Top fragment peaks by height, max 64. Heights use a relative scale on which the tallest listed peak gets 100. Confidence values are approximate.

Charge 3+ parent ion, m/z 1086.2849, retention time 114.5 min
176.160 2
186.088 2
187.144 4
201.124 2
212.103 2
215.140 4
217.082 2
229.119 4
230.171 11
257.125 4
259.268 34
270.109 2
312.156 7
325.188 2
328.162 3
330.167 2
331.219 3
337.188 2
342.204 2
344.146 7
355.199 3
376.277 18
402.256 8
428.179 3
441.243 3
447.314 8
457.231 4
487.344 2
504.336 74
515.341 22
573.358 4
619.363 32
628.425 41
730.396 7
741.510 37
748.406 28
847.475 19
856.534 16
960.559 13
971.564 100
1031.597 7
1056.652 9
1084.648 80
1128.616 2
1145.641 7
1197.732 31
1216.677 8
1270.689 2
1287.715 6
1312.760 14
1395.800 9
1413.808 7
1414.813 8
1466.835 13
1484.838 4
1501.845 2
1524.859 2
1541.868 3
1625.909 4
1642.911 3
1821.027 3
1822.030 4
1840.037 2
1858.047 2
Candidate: (tmt)-TAILIDDIIDTAGTITLAANALVEN(deam)GAK(tmt)
Estimated probability: 99%
Mods: a TMT 6/10/11-plex tag on the N-terminus, deamidation on N25 and a TMT 6/10/11-plex tag on K28; Monoisotopic mass: 3255.8219 Da; Matched intensity: 90%; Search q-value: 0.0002; Protein match: Ribose-phosphate pyrophosphokinase (prs, P14193); Species: Bacillus subtilis; Neutral mass: 3255.833 Da; Residues whose order the peaks leave open: T16-L17
Peaks accounted for:
186.088: int. AN
187.144: int. TI-CO
201.124: int. ID-CO
215.140: int. TI
217.082: int. DT
229.119: int. ID
230.171: whole tag
257.125: int. AAN
312.156: int. IDT-H2O
328.162: int. AANA
330.167: int. IDT
331.219: b1
342.204: int. LID
344.146: int. IDD
376.277: y1
402.256: b2
447.314: y2
457.231: int. LIDD
487.344: a3
504.336: y3
515.341: b3
619.363: y4
628.425: b4
730.396: y5-H2O
741.510: b5
748.406: y5
847.475: y6
856.534: b6
960.559: y7
971.564: b7
1031.597: y8
1056.652: a8
1084.648: b8
1128.616: y9-NH3
1145.641: y9
1197.732: b9
1216.677: y10
1270.689: y11-NH3
1287.715: y11
1312.760: b10
1395.800: b11-H2O
1413.808: b11
1414.813: b11+i
1466.835: b12-H2O
1484.838: b12
1501.845: y13
1541.868: b13
1642.911: b14

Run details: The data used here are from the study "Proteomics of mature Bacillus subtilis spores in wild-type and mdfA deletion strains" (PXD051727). The origin of the sample is Bacillus subtilis PY79. Conditions of this sample: strain: PY79; material: mature spores; extract: high pH reversed-phase peptide fraction; fraction: 5. Protein cleavage by trypsin. The instrument in this experiment was Orbitrap Fusion.